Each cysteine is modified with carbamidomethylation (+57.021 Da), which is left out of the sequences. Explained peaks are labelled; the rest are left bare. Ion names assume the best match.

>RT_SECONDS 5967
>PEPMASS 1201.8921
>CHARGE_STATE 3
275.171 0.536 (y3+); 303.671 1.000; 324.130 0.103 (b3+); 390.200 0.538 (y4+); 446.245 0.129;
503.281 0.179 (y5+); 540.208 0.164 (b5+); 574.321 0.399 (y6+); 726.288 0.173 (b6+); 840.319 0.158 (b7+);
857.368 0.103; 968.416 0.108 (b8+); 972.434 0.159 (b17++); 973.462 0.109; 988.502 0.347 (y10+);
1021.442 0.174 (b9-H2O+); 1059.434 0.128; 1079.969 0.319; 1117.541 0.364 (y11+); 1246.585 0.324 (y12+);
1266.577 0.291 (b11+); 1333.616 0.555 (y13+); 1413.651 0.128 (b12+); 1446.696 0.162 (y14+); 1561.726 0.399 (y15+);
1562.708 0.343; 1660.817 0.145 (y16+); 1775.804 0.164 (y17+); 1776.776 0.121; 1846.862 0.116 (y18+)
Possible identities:
- HGESEWNKANLFTGWADVDLSEEGTQQAIDAGK, confident, 99%
Chemical formula: C156H231N43O56
Precursor mass error: -0.1 ppm
Explained intensity: 72%
Bond coverage: 20 of 32
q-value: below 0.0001
From protein: 2,3-bisphosphoglycerate-dependent phosphoglycerate mutase (gpmA, P59161)
Position in protein: 9-41
Species: Streptococcus mutans

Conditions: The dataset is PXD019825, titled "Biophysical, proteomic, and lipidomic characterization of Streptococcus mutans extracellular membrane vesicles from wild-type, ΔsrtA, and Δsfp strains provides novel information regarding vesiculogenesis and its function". Source species: Streptococcus mutans serotype C. Recorded for this sample: material: cytoplasmic membrane; medium: Terleckyj defined medium; genotype: wild type. Digestion: trypsin. Data were collected on Q Exactive HF.